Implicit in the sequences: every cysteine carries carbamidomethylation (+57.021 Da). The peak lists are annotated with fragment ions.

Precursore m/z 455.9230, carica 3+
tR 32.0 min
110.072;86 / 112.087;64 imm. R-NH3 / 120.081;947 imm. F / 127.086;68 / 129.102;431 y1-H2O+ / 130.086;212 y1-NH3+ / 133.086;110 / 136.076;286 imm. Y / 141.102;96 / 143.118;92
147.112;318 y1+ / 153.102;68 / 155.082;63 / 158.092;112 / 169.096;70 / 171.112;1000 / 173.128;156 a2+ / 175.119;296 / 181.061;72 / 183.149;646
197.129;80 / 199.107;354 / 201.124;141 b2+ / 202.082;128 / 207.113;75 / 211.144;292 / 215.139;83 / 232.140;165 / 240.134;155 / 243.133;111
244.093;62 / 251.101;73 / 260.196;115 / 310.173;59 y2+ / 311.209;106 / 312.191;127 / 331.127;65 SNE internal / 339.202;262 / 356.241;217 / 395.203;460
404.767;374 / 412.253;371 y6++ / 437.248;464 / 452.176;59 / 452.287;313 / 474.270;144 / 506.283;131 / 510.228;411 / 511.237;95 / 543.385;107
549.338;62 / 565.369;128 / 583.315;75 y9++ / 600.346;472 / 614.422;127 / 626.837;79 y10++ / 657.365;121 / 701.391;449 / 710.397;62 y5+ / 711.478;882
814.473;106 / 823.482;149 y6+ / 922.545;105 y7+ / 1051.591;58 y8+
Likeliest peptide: LSNEVIRPFYK
Assignment confidence: 0.99
Mods: none; Formula: C64H100N16O17; Theoretical neutral mass: 1364.7452 Da; Precursor error: +1.4 ppm; Share of listed intensity explained: 26%; Bonds covered: 8 of 10; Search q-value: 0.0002; Neutral mass: 1364.747 Da; Residues the ladder does not order: R7-F9

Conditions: The protease used was trypsin. Run on Q Exactive, fragmented with HCD.